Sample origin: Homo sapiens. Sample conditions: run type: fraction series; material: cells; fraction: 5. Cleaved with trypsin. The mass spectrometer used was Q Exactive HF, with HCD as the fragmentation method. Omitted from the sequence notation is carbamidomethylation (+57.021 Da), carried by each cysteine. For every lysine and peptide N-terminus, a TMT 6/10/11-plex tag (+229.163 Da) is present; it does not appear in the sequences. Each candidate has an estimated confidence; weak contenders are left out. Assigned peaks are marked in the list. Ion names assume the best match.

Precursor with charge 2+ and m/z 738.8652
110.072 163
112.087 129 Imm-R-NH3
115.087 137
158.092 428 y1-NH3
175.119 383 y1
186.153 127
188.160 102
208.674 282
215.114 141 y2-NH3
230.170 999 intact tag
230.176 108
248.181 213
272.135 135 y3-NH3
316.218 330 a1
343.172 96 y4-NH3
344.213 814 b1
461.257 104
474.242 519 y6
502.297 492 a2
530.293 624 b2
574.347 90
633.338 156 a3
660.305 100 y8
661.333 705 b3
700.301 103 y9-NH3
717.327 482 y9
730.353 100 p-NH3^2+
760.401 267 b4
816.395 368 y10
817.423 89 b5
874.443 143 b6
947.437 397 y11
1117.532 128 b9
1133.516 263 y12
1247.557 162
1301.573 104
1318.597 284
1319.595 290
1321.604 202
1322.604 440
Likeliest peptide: NWMVGGEGGAGGR, firm, 99%
Modifications: only the fixed ones
Chemical formula: C59[13C]4H98N19[15N]O19S
Bond coverage: 9 of 12
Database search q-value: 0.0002
Precursor neutral mass: 1475.716 Da
Residues the ladder does not order: A10-G12